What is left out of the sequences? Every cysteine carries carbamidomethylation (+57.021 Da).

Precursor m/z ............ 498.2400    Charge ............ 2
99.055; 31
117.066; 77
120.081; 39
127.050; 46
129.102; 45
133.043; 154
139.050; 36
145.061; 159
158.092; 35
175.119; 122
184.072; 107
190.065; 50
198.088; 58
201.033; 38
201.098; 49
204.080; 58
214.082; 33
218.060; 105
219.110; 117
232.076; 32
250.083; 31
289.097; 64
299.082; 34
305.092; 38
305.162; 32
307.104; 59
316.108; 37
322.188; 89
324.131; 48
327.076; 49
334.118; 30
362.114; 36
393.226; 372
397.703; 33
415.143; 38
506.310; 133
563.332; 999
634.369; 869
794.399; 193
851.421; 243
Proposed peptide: GSGCAGIAFR
Match confidence: 0.99
Also possible: -
Mods: only the fixed ones
Chemical formula: C41H66N14O13S
Calculated mass: 994.4654 Da
Precursor mass error: -0.0 ppm
Share of listed intensity explained: 86%
Bonds covered: 8 of 9
Protein match: LCCL domain-containing protein (PBANKA_1300700, A0A509API0)
Observed mass: 994.465 Da
Peak annotations:
  117.066 a2
  120.081 F immonium
  127.050 b2-H2O
  133.043 C(cam) immonium
  145.061 b2
  158.092 y1-NH3
  175.119 y1
  184.072 b3-H2O
  190.065 internal GC-CO
  204.080 internal CA-CO
  218.060 internal GC
  232.076 internal CA
  289.097 internal GCA
  305.092 internal SGC
  305.162 y2-NH3
  322.188 y2
  334.118 a4
  362.114 b4
  393.226 y3
  397.703 y7^2+
  415.143 b5-H2O
  506.310 y4
  563.332 y5
  634.369 y6
  794.399 y7
  851.421 y8

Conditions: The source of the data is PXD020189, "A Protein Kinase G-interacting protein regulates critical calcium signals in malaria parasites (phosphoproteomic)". In terms of species, the sample is from Plasmodium berghei ANKA. Cleaved with trypsin. The instrument used was Orbitrap Fusion Lumos.